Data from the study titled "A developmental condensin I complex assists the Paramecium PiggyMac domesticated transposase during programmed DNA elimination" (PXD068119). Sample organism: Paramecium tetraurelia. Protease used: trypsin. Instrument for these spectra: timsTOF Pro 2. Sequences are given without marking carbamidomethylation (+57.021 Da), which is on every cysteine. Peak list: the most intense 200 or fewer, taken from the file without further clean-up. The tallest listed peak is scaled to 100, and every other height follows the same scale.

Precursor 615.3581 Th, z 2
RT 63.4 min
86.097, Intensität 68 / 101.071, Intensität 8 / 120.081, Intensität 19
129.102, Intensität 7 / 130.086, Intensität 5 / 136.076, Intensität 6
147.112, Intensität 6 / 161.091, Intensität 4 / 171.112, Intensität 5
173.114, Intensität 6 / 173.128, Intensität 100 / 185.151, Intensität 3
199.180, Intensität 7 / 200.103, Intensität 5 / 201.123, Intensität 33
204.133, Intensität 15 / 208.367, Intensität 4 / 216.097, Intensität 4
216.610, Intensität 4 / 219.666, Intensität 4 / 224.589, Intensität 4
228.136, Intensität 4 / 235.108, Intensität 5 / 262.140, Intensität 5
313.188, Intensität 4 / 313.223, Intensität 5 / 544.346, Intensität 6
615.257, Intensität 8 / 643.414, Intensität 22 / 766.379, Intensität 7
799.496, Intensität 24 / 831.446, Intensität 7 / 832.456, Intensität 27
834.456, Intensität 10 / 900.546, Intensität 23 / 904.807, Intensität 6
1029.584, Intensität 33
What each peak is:
ion	m/z
imm L/I	86.097
y1-H2O	129.102
y1-NH3	130.086
y1	147.112
int. LG	171.112
a2	173.128
b2	201.123
y2	204.133
int. NL	228.136
int. VVN	313.188
y5	544.346
y6	643.414
y8	799.496
y9	900.546
y10	1029.584
Proposed sequence: SIETGVVNLLGK
Conf.: very strong
PTMs: none; Molecular formula: C54H96N14O18; Theoretical neutral mass: 1228.7027 Da; Precursor mass error: -0.9 ppm; Matched intensity: 69%; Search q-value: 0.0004; Measured neutral mass: 1228.702 Da; Residues the ladder does not order: S1-I2, G5-V6, N8-L10